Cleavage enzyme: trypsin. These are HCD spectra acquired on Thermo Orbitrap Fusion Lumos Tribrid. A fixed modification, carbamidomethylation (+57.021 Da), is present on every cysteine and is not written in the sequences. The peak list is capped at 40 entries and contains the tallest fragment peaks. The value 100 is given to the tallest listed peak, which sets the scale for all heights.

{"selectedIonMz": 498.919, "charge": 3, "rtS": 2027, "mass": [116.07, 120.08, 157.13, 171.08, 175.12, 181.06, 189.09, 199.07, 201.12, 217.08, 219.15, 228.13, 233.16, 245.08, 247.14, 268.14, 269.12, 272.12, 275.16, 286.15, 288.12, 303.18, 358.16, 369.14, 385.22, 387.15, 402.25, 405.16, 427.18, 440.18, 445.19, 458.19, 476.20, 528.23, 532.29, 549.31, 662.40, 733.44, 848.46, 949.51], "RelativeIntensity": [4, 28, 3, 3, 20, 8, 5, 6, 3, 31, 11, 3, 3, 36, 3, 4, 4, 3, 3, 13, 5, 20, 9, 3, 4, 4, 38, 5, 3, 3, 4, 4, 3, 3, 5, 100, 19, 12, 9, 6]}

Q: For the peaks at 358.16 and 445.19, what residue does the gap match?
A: Peak-to-peak difference 87.03; matches serine (S), residue mass 87.03.

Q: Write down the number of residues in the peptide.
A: 13 amino acid residues.

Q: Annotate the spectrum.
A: 175.12 = y1 +R | 303.18 = y2 +Q | 402.25 = y3 +V | 549.31 = y4 +F | 275.16 = y4(2+) | 662.40 = y5 +I | 733.44 = y6 +A | 848.46 = y7 +D | 949.51 = y8 +T | 245.08 = b2 +DE | 358.16 = b3 +I | 445.19 = b4 +S | 286.15 = y2-NH3 | 385.22 = y3-NH3 | 532.29 = y4-NH3 | 427.18 = b4-H2O | 528.23 = b5-H2O | 217.08 = a2 | 171.08 = int ST-H2O | 189.09 = int ST | 201.12 = int IS | 219.15 = int FV-CO | 228.13 = int VQ | 247.14 = int FV | 288.12 = int TDA | 405.16 = int STTD | 120.08 = F immonium

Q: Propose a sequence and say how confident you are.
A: DEISTTDAIFVQR (confidence 99%)

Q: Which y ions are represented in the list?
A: y1, y2, y3, y4, y5, y6, y7 and y8.